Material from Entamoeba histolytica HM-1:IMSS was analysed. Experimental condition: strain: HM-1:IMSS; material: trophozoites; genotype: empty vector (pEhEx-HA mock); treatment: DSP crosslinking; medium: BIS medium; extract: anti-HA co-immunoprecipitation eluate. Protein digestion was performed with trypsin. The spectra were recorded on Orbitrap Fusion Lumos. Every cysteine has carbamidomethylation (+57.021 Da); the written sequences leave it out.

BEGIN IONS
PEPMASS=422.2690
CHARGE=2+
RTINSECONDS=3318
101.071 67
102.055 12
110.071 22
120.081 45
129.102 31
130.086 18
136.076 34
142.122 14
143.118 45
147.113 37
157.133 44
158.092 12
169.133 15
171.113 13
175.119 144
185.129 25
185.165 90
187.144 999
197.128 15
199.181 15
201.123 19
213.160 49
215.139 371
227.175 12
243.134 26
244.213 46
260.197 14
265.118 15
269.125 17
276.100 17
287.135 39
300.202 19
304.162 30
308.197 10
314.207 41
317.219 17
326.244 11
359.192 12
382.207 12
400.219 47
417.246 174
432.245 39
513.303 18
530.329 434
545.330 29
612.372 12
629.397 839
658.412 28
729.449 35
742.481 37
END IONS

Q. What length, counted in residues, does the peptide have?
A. The peptide is 7 residues long.

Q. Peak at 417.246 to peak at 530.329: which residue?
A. The gap amounts to 113.083; the matching residue is leucine or isoleucine (L/I) at residue mass 113.084.

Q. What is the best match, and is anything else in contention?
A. TLVILER [firm]

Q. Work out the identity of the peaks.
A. 175.119 [y1], 304.162 [y2], 417.246 [y3], 530.329 [y4], 629.397 [y5], 742.481 [y6], 215.139 [b2], 314.207 [b3], 158.092 [y1-17], 287.135 [y2-17], 400.219 [y3-17], 513.303 [y4-17], 612.372 [y5-17], 197.128 [b2-18], 187.144 [a2], 185.165 [int LV-28], 199.181 [int IL-28], 213.160 [int LV], 227.175 [int IL], 243.134 [int LE], 326.244 [int LVI], 102.055 [imm(E)]

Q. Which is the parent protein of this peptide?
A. Dolichyl-diphosphooligosaccharide--protein glycosyltransferase 48 kDa subunit (EHI_069430, C4LWN1), residues 17 to 23 (not unique: other genes encoding it, 1).

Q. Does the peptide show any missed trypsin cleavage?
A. There are none.

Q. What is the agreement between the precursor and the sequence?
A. Theoretical m/z = 422.2686, thus error = +1.1 ppm.